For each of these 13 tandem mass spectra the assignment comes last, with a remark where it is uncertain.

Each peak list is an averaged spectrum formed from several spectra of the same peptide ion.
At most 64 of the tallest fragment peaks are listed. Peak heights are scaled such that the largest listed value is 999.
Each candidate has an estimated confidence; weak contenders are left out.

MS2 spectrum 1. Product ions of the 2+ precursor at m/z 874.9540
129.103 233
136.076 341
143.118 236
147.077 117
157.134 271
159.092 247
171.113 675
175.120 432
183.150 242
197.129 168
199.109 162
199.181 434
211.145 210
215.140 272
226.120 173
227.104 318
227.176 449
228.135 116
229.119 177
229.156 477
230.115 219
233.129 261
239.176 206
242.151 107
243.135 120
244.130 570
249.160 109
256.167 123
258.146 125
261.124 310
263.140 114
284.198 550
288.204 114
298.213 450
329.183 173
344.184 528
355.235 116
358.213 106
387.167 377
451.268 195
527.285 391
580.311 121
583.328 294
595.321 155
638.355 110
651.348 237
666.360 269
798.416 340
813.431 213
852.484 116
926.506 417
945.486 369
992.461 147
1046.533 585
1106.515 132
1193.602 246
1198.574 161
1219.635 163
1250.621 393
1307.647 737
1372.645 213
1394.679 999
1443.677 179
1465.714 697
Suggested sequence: VAIASGGFTFFAEYLR
Match confidence: very high
Fragment ions: 136.076 immonium Y; 143.118 a2; 171.113 b2; 175.120 y1; 256.167 int(AIA); 284.198 b3; 288.204 y2; 329.183 int(IASG); 355.235 b4; 451.268 y3; 580.311 y4; 651.348 y5; 798.416 y6; 945.486 y7; 1046.533 y8; 1193.602 y9; 1250.621 y10; 1307.647 y11; 1394.679 y12; 1465.714 y13

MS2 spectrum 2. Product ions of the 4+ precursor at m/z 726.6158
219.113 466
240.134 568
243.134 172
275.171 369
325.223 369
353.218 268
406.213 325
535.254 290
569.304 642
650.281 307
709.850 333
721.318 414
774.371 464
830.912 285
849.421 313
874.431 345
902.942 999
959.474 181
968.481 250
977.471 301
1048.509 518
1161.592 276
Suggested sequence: VGTISANAGTNLGSLEEQLAQKADEMGAK
Match confidence: very high
Fragment ions: 240.134 b3-H2O; 243.134 int(LE); 275.171 y3; 353.218 b4-H2O; 406.213 y4; 535.254 y5; 650.281 y6; 709.850 y13²⁺; 721.318 y7; 774.371 y14²⁺; 830.912 y15²⁺; 849.421 y8; 874.431 y16²⁺; 902.942 y17²⁺; 959.474 y18²⁺; 968.481 b11-H2O; 977.471 y9; 1048.509 y10; 1161.592 y11

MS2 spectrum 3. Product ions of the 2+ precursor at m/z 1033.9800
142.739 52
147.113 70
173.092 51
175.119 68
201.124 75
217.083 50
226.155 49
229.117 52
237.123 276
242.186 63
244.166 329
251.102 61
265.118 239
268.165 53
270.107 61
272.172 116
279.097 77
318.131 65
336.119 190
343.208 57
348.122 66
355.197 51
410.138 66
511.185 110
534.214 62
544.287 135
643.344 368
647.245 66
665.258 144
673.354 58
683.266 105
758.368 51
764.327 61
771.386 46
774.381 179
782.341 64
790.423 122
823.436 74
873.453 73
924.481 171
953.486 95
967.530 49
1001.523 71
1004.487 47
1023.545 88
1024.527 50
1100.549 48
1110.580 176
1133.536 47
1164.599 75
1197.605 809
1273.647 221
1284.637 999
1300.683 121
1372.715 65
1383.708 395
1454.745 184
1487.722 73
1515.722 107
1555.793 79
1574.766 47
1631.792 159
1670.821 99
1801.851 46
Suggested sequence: TYMDTAVSPFYFVSN[Deamidated]APR
Match confidence: high
Fragment ions: 175.119 y1; 237.123 a2; 265.118 b2; 272.172 y2; 343.208 y3; 511.185 b4; 665.258 b6-H2O; 683.266 b6; 764.327 b7-H2O; 774.381 y7-NH3; 782.341 b7

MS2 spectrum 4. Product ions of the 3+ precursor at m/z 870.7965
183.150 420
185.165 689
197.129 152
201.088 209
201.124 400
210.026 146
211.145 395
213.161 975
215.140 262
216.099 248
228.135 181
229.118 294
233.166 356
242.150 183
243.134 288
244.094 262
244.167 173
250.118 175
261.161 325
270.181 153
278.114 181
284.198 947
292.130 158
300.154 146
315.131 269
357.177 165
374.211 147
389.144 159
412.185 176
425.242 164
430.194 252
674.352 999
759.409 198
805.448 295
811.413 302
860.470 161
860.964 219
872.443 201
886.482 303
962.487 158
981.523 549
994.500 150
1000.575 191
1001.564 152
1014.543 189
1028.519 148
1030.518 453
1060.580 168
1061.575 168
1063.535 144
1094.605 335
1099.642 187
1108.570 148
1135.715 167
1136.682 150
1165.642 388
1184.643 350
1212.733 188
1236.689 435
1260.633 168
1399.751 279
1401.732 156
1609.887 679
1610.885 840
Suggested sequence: VQALAENFQPLYAALGLHPGMLEK
Match confidence: high
Fragment ions: 228.135 b2; 242.150 int(ALG); 284.198 int(LGL); 315.131 int(AEN); 374.211 int(PLY); 674.352 y6; 805.448 y15²⁺; 811.413 y7; 860.470 y16-H2O²⁺; 860.964 y16-NH3²⁺; 981.523 y9; 1094.605 y10; 1165.642 y11; 1236.689 y12; 1399.751 y13; 1609.887 y15; 1610.885 y15+i

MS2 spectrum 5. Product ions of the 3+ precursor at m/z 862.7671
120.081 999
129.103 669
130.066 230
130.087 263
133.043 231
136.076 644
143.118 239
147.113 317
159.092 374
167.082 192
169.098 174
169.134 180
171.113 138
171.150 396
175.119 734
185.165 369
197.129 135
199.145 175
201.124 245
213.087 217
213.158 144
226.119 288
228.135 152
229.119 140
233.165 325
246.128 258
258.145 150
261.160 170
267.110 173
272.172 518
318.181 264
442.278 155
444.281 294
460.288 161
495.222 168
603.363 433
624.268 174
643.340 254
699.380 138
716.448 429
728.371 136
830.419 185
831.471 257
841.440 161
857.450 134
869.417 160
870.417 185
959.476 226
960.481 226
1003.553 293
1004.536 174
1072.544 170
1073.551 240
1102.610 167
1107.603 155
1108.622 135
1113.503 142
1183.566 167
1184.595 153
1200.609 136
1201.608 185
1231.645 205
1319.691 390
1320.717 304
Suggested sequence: VGKDPSGSPFN[Deamidated]SLVQLEMEQGIPR
Match confidence: high
Fragment ions: 120.081 immonium F; 129.103 a2; 175.119 y1; 272.172 y2; 442.278 y4; 699.380 y6; 830.419 y7; 1072.544 y9; 1183.566 y10-NH3; 1200.609 y10; 1201.608 y10+i

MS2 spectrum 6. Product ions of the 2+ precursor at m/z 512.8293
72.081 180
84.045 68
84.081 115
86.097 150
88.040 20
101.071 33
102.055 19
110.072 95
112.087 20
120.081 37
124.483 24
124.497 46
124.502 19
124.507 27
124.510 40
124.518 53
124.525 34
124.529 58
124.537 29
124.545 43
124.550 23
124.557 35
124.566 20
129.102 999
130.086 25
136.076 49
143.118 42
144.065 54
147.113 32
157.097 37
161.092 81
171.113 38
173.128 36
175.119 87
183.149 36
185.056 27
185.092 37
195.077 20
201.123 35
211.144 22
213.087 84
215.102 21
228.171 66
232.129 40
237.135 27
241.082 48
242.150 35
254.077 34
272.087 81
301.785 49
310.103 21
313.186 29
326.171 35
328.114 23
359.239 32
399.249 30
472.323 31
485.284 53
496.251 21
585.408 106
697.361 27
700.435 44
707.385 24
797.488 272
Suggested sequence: VKPDLLIAR
Match confidence: very high
Fragment ions: 72.081 immonium V; 84.081 immonium K-NH3; 86.097 immonium L/I; 88.040 immonium D; 112.087 immonium R-NH3; 175.119 y1; 211.144 b2-NH3; 228.171 b2; 326.171 int(PDL); 359.239 y3; 399.249 y7²⁺; 472.323 y4; 585.408 y5; 700.435 y6; 797.488 y7

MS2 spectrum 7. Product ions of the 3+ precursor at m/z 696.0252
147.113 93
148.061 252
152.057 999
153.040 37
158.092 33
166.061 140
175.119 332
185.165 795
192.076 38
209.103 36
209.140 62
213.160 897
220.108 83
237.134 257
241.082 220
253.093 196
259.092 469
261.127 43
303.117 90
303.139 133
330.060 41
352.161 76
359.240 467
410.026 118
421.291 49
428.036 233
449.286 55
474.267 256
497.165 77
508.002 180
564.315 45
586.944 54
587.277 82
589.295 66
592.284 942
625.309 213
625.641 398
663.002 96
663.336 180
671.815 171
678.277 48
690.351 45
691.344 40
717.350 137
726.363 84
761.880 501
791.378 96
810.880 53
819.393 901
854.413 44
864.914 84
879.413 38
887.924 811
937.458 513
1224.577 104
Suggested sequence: VLVHDAARPC[Carbamidomethyl]LHQDDLAR
Match confidence: very high
Fragment ions: 158.092 y1-NH3; 175.119 y1; 185.165 a2; 209.140 int(VH-CO); 213.160 b2; 237.134 int(VH); 253.093 int(HD); 352.161 int(VHD); 359.240 y3; 421.291 a4; 449.286 b4; 474.267 y4; 564.315 b5; 589.295 y5; 592.284 y15³⁺; 625.309 y16³⁺; 625.641 y16³⁺+i; 663.002 y17³⁺; 663.336 y17³⁺+i; 690.351 prec-NH3³⁺; 717.350 y6; 726.363 y12²⁺; 761.880 y13²⁺; 810.880 y14-NH3²⁺; 819.393 y14²⁺; 854.413 y7; 879.413 y15-NH3²⁺; 887.924 y15²⁺; 937.458 y16²⁺; 1224.577 y10

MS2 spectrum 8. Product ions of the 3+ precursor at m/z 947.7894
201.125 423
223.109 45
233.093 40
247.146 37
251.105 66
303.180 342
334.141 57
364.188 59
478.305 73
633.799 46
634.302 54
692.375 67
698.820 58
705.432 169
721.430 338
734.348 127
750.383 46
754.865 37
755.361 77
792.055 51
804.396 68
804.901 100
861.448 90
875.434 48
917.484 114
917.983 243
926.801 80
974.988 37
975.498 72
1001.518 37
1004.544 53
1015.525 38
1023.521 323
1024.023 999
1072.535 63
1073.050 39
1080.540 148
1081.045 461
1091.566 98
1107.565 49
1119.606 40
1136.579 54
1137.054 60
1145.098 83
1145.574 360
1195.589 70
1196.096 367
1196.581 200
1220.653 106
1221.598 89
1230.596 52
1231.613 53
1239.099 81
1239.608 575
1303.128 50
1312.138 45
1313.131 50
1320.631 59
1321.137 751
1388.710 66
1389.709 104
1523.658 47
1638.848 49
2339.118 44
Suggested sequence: TVYSTENPDLLVLEFRN[Deamidated]DTSAGDGAR
Match confidence: high
Not ruled out: TVYSTEN[Deamidated]PDLLVLEFRNDTSAGDGAR (very low)
Fragment ions (best match): 201.125 b2; 223.109 int(YS-CO); 233.093 int(YS-H2O); 251.105 int(YS); 303.180 y3; 364.188 b3; 634.302 y12²⁺; 698.820 y13²⁺; 734.348 y8; 755.361 y14²⁺; 804.901 y15²⁺; 861.448 y16²⁺; 917.983 y17²⁺; 975.498 y18²⁺; 1015.525 y19-NH3²⁺; 1024.023 y19²⁺; 1072.535 y20-NH3²⁺; 1073.050 y20-NH3²⁺+i; 1081.045 y20²⁺; 1136.579 y21-H2O²⁺; 1137.054 y21-NH3²⁺; 1145.574 y21²⁺; 1196.096 y22²⁺; 1196.581 y22²⁺+i; 1230.596 y23-H2O²⁺; 1239.608 y23²⁺; 1312.138 y24-H2O²⁺; 1321.137 y24²⁺

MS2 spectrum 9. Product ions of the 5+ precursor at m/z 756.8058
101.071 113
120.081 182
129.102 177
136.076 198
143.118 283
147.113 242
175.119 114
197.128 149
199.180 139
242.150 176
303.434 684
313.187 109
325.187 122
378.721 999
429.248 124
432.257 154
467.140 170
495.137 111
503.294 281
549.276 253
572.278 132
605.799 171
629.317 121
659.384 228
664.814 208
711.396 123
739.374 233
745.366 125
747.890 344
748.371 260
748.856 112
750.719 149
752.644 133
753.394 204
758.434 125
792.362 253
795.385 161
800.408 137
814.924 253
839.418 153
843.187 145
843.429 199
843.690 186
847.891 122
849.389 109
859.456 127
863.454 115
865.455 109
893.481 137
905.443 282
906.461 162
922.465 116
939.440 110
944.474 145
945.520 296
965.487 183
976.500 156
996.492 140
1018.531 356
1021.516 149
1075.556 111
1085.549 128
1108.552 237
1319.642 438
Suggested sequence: VPQSISVVTAEEMALHQPKSVKEALSYTPGVAVGTR
Match confidence: high
Fragment ions: 101.071 immonium Q; 136.076 immonium Y; 175.119 y1; 197.128 b2; 313.187 int(PKS); 325.187 b3; 378.721 y8²⁺; 429.248 y9²⁺; 432.257 y4; 503.294 y5; 659.384 y7; 711.396 b7; 753.394 prec-NH3⁵⁺; 859.456 y17-NH3²⁺

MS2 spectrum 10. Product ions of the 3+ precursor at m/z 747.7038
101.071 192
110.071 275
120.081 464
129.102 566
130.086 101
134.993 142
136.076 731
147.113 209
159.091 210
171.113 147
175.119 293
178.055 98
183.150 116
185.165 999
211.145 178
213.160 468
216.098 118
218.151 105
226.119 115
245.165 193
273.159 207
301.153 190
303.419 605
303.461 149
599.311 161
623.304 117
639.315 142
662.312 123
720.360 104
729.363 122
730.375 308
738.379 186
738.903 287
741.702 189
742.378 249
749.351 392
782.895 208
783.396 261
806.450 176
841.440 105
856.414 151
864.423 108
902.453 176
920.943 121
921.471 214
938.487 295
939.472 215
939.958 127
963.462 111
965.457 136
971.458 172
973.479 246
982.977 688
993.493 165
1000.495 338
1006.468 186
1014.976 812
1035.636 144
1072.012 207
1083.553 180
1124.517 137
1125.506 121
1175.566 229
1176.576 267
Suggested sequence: VLSTEM[Oxidation]PERNFDYLLNQR
Match confidence: high
Fragment ions: 101.071 immonium Q; 120.081 immonium F; 136.076 immonium Y; 175.119 y1; 185.165 a2; 213.160 b2; 741.702 prec-H2O³⁺; 782.895 y12²⁺; 783.396 y12²⁺+i; 806.450 y6; 856.414 b14²⁺; 920.943 y14²⁺; 921.471 y7; 939.472 y15-CH4SO²⁺; 971.458 y15²⁺; 982.977 y16-CH4SO²⁺; 1006.468 y16-NH3²⁺; 1014.976 y16²⁺

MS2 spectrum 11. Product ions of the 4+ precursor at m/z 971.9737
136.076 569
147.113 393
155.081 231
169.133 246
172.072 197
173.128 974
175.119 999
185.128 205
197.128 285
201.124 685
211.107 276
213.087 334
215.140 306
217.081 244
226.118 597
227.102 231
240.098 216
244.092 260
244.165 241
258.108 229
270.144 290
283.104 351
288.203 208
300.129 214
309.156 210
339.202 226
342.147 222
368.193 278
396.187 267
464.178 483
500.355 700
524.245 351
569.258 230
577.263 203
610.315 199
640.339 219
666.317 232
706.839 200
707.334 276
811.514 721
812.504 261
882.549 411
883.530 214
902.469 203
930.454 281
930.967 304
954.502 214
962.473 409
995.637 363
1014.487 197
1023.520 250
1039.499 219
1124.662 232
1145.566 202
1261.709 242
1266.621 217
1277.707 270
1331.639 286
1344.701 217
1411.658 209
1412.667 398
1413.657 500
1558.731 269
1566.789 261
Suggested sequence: VQQGNLQPDQIDEEMLNQHVC[Carbamidomethyl]M[Oxidation]HELAPVDLVIR
Match confidence: low
Not ruled out: VQQGNLQPDQIDEEM[Oxidation]LNQHVC[Carbamidomethyl]MHELAPVDLVIR (low)
Fragment ions (best match): 175.119 y1; 211.107 b2-NH3; 288.203 y2; 300.129 int(QGN); 339.202 int(LQP); 396.187 b4-NH3; 500.355 y4; 569.258 int(PDQID); 640.339 b6; 811.514 y7; 812.504 y7+i; 882.549 y8; 962.473 b9-H2O; 995.637 y9; 1124.662 y10; 1261.709 y11; 1266.621 y21-NH3²⁺

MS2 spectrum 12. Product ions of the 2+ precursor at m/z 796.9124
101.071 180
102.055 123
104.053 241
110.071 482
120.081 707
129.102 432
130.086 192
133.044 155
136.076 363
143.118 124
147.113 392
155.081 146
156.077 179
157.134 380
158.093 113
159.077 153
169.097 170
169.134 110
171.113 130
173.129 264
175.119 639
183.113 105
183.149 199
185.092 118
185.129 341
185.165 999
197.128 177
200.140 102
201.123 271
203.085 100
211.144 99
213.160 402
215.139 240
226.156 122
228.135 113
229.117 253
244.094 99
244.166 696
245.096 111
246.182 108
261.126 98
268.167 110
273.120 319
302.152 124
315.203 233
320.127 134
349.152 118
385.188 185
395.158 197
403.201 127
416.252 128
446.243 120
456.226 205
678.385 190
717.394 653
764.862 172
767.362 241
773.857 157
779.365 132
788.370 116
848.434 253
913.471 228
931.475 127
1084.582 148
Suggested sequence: VITGNLM[Oxidation]MPGFTAPK
Match confidence: high
Fragment ions: 104.053 immonium M; 120.081 immonium F; 129.102 y1-H2O; 130.086 y1-NH3; 147.113 y1; 185.165 a2; 213.160 b2; 226.156 y2-H2O; 244.166 y2; 273.120 int(TGN); 302.152 int(PGF); 315.203 y3; 403.201 int(PGFT); 416.252 y4; 717.394 y7; 848.434 y8; 931.475 y9-CH4SO

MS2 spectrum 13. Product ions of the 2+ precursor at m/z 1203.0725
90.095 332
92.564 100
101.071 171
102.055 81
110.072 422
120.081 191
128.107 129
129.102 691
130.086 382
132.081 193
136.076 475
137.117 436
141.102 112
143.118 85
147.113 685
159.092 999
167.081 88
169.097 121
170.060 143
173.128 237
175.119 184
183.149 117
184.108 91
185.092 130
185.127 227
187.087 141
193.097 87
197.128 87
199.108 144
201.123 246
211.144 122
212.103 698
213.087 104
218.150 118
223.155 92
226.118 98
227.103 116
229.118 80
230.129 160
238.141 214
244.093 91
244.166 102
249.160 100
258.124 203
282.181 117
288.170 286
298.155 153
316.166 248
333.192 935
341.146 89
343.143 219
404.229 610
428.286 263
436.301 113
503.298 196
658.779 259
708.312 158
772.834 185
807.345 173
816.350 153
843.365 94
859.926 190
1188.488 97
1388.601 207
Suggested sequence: VTPNMSTWRPCDQVESAVAWK
Match confidence: high
Fragment ions: 101.071 immonium Q; 102.055 immonium E; 129.102 y1-H2O; 130.086 y1-NH3; 147.113 y1; 159.092 immonium W; 173.128 a2; 201.123 b2; 316.166 y2-NH3; 333.192 y2; 343.143 int(PNM); 404.229 y3; 503.298 y4; 1388.601 b12

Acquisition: Sample from Escherichia coli. Ions fragmented via HCD.